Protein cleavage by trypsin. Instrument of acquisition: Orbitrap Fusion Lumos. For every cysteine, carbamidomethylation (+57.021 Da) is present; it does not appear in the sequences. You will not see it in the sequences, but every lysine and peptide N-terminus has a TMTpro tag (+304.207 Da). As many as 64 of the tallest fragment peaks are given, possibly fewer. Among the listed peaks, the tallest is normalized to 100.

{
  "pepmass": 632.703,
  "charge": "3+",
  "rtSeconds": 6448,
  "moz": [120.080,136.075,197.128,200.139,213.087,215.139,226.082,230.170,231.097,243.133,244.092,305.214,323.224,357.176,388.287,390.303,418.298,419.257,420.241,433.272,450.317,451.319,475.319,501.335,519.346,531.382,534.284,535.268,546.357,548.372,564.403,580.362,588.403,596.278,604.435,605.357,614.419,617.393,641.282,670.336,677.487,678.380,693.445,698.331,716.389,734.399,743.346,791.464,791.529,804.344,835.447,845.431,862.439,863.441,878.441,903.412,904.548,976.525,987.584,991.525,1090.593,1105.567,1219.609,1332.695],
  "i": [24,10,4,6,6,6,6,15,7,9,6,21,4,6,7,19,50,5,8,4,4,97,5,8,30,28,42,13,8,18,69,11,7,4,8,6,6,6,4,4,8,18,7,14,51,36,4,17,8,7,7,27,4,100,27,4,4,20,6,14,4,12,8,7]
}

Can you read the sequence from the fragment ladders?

The precursor at m/z 632.703 with charge 3+ has a neutral mass of 1895.087 Da.

Series: y; read from: C-terminus; start: water plus a proton (19.018):
y1 451.319: +432.301 = K(+304.21)
y2 564.403: +113.084 = L/I
y3 677.487: +113.084 = L/I
y4 791.529: +114.042 = N
Interval from the last y ion to the full peptide (MH+): 1104.57 = a gap that this step does not resolve

b ladder (N-terminus first), start = proton (1.007):
b1 419.257: +418.250 = N with the terminal +304.21
b2 534.284: +115.027 = D
b4 734.399: +200.115 = perhaps L/I + S, or T + V (order unknown)
b5 863.441: +129.042 = E
b6 976.525: +113.084 = L/I
b7 1105.567: +129.042 = E
b8 1219.609: +114.042 = N
b9 1332.695: +113.086 = L/I
From the last b ion to the whole peptide (MH+, less water): 545.39 = perhaps K(+304.21) + L/I (order unknown)

That gives ND[200.115]ELENLLK; these steps do not settle the rest. Mass does not tell L from I, so L stands for either.

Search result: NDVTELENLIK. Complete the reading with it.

VT accounts for the 200.115 gap (calc. 200.116).
Its calculated mass is 1895.086 Da, and the precursor gives 1895.087.

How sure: 99%
Labelled peaks: 863.44 (b5); 451.32 (y1); 564.40 (y2); 716.39 (b4-H2O); 534.28 (b2); 734.40 (b4); 845.43 (b5-H2O); 305.21 (whole tag); 976.53 (b6); 1105.57 (b7); 243.13 (internal EL); 677.49 (y3); 791.53 (y4); 1219.61 (b8); 835.45 (a5); 1332.70 (b9); 231.10 (internal TE); 605.36 (a3); 226.08 (internal EN-H2O); 357.18 (internal LEN); 213.09 (internal TE-H2O); 244.09 (internal EN); 215.14 (internal EL-CO); 419.26 (b1)